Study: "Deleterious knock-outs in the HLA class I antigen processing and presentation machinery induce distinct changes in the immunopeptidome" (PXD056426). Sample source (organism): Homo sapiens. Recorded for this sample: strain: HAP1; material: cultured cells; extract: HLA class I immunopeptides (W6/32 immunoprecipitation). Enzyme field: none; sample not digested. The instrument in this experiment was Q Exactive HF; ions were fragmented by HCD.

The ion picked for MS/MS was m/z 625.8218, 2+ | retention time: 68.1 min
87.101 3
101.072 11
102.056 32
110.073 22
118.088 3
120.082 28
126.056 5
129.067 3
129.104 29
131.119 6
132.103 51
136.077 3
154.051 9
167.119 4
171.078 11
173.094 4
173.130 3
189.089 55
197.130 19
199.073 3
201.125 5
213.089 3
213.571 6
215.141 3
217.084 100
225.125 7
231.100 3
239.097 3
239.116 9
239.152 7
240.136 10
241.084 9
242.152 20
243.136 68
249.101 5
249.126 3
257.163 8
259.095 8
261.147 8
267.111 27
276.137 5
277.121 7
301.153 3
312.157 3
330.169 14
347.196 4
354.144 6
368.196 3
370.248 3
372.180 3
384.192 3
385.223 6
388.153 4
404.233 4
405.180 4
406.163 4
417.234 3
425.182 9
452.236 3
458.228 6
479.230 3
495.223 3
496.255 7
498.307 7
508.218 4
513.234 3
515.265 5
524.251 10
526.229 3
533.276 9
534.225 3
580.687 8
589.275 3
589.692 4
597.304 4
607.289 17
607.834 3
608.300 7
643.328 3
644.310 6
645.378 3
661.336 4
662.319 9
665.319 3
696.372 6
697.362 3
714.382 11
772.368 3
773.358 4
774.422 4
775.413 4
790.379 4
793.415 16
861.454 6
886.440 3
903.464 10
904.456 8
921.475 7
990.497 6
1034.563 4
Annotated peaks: Q immonium (101.07) | E immonium (102.06) | F immonium (120.08) | y1 (132.10) | a2 (189.09) | b2-H2O (199.07) | b2 (217.08) | internal-EE-CO (231.10) | internal-EE-H2O (241.08) | internal-IQ (242.15) | y2-H2O (243.14) | internal-FE-CO (249.13) | internal-QK (257.16) | internal-EE (259.10) | y2 (261.15) | internal-QF (276.14) | internal-FE (277.12) | b3-H2O (312.16) | b3 (330.17) | internal-IQK (370.25) | y3-H2O (372.18) | internal-QKQ (385.22) | internal-FEE-H2O (388.15) | internal-KQF (404.23) | internal-QFE (405.18) | internal-FEE (406.16) | y7-H2O++ (452.24) | b4 (458.23) | internal-IQKQ (498.31) | internal-KQFE (533.28) | internal-QFEE (534.23) | y5 (665.32) | b6-H2O (696.37) | b6-NH3 (697.36) | b6 (714.38) | y6 (793.42) | b7 (861.45) | y7-H2O (903.46) | y7-NH3 (904.46) | y7 (921.48) | b8 (990.50) | y8 (1034.56)
Putative peptide: SEIQKQFEEL 99%
Mods: none | Elemental formula: C55H87N13O20 | Precursor error: +8.0 ppm | Bond coverage: 8 of 9 | From protein: Condensin-2 complex subunit G2 (NCAPG2, Q86XI2) | Taxon: Homo sapiens | Neutral mass: 1249.629 Da